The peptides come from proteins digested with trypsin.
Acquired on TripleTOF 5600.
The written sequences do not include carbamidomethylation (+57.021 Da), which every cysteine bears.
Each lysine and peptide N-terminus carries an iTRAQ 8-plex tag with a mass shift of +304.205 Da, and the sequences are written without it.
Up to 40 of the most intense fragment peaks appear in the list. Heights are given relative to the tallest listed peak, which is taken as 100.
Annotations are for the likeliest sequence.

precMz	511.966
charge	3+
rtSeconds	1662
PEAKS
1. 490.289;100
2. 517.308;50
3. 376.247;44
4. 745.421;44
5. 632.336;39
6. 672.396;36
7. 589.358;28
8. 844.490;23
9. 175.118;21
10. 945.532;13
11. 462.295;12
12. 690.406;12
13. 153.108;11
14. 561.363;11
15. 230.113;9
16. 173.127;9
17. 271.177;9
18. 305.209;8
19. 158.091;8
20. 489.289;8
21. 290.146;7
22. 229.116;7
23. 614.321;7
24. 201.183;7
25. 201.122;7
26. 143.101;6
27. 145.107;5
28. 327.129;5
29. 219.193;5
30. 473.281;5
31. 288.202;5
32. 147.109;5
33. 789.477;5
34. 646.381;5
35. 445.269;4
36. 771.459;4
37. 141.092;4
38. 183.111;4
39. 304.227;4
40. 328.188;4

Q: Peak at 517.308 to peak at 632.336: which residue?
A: The gap is 115.028, which matches aspartate (D), residue mass 115.027.

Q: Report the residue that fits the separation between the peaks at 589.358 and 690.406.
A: The interval measures 101.048 and matches threonine (T), residue mass 101.048.

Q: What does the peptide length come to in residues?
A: 11 residues in total.

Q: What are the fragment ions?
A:
490.289	b2
517.308	y4
376.247	b1
745.421	y6
632.336	y5
672.396	b4-H2O
589.358	b3
844.490	y7
175.118	y1
945.532	y8
462.295	a2
690.406	b4
561.363	a3
230.113	int(TQ)
173.127	int(VT-CO)
271.177	y2-NH3
305.209	tag ion
158.091	y1-NH3
229.116	int(LD)
614.321	y5-H2O
201.122	int(VT)
288.202	y2
789.477	b5
771.459	b5-H2O
183.111	int(VT-H2O)
328.188	int(VLD)

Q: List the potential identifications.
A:
- ANVTVLDTQIR	very high

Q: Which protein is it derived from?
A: Myoferlin (Myof, Q69ZN7), residues 700 to 710.